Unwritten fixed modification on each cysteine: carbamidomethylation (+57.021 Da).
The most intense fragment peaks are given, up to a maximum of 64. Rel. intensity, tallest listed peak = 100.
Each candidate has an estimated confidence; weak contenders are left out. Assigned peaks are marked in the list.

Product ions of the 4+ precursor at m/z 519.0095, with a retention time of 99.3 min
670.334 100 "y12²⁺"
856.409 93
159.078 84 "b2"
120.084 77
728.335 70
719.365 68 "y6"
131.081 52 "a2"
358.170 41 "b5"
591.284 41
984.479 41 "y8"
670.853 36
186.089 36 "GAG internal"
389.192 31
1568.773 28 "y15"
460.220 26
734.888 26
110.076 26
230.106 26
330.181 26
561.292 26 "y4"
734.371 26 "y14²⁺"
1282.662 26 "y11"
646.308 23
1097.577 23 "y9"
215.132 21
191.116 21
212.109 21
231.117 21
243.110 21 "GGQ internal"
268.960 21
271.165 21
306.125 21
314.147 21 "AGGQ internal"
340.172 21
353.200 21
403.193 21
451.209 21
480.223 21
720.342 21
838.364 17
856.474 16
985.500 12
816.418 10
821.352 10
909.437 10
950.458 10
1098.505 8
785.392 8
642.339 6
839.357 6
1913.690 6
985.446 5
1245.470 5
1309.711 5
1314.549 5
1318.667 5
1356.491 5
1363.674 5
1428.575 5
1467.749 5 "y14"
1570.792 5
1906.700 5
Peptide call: SAAGAFTGAGGQLQHGTEERK, probability 99%
PTMs: none
Molecular formula: C86H137N29O31
Theoretical neutral mass: 2072.0035 Da
Precursor error: +2.6 ppm
Intensity explained: 39%
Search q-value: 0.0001
Precursor neutral mass: 2072.009 Da

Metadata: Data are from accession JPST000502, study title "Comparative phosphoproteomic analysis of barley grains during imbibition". The study asks how after-ripening, which reduces grain dormancy, changes phosphosignaling in barley embryos during water imbibition. Freshly harvested and after-ripened half-grains were imbibed for 0, 1, 3 and 10 h, and the phosphoproteomes of the dissected embryos were compared. Experimental condition: organism: Hordeum vulgare; strain: Golden Promise; material: embryo; extract: phosphopeptide enrichment (HAMMOC, titania). The peptides result from digestion with trypsin. Instrument used: TripleTOF 5600.